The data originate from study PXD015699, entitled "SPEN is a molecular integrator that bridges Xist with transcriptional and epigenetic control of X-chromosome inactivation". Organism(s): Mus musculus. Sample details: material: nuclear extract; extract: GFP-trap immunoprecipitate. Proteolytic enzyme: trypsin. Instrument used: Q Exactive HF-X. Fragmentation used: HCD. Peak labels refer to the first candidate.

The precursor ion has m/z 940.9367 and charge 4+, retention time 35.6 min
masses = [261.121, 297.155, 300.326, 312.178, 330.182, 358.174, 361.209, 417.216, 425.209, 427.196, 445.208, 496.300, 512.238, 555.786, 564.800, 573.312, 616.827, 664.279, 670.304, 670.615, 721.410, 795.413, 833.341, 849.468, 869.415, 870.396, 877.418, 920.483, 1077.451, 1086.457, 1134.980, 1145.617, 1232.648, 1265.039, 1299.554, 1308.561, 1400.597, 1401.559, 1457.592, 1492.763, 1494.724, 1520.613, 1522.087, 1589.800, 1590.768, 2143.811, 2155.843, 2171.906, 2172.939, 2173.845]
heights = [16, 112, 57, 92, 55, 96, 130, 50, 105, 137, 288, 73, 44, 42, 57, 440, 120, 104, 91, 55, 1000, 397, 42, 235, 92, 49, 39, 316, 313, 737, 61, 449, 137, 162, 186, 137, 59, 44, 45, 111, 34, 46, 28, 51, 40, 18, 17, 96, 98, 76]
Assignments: 312.178 is y2 +HR, 496.300 is y4 +AI, 721.410 is y6 +PQ, 361.209 is y6²⁺, 849.468 is y7 +Q, 1145.617 is y10 +PQA, 573.312 is y10²⁺, 1232.648 is y11 +S, 616.827 is y11²⁺, 1492.763 is y13 +PY, 795.413 is y14²⁺ +P, 877.418 is y22³⁺, 833.341 is b15²⁺, 2171.906 is b19, 1086.457 is b19²⁺, 1134.980 is b20²⁺ +P, 1265.039 is b22²⁺ +PY, 1308.561 is b23²⁺ +S, 564.800 is y10-NH3²⁺, 1077.451 is b19-H2O²⁺, 1299.554 is b23-H2O²⁺, 261.121 is internal YP, 297.155 is internal PQA, 358.174 is internal YPP, 445.208 is internal PPYS
Match: SSEPVREDSSGMHHENQTYPPYSPQAQPQAIHR
Conf.: 0.90
Modifications: none
Molecular formula: C159H238N50O55S
Protein: Tight junction protein 1 (Tjp1, P39447)
Protein positions: 877-909
Taxon: Mus musculus
Order taken from the database: S1-G11, M12-E15, N16-Y19, P21-Y22, P24-A26, P28-Q29, A30-I31, H32-R33